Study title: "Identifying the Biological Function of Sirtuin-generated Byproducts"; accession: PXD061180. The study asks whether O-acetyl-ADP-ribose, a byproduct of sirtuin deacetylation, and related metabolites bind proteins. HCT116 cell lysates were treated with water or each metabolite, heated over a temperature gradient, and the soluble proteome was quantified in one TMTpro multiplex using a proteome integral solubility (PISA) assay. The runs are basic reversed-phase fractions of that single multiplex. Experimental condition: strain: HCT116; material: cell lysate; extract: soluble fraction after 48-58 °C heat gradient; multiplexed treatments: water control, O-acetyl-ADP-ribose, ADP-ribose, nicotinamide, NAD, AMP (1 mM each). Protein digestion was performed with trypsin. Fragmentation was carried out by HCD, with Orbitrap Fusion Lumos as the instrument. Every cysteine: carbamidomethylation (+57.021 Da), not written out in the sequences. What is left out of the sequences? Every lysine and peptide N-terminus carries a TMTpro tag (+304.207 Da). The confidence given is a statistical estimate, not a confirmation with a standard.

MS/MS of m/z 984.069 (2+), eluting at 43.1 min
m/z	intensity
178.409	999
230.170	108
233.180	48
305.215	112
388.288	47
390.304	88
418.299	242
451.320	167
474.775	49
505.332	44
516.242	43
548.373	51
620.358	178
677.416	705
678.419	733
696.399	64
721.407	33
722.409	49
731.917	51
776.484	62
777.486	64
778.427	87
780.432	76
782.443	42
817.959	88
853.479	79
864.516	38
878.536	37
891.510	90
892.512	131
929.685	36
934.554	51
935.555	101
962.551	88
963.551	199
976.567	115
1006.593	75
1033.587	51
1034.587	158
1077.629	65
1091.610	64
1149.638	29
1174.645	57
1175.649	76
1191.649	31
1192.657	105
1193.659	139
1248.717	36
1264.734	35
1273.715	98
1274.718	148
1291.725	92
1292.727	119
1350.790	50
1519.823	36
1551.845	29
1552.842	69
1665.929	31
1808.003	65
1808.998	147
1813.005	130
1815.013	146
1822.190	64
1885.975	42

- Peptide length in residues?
  A total of 14 residues.

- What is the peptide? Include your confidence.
  ISDTGLAAGTVPEK
Certainty: secure, 99%

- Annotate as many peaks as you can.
  cleaved tag = 305.215, a1 = 390.304, b1 = 418.299, y1 = 451.320, b2 = 505.332, b3 = 620.358, y3 = 677.416, b4 = 721.407, y4 = 776.484, b5 = 778.427, b6 = 891.510, y6 = 934.554, b7 = 962.551, b8 = 1033.587, b10 = 1191.649

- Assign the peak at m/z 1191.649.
  The peak at m/z 1191.649 is b10: the first 10 residues (ISDTGLAAGT), charge 1+.

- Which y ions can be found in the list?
  y1, y3, y4 and y6.

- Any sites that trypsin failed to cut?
  It has none.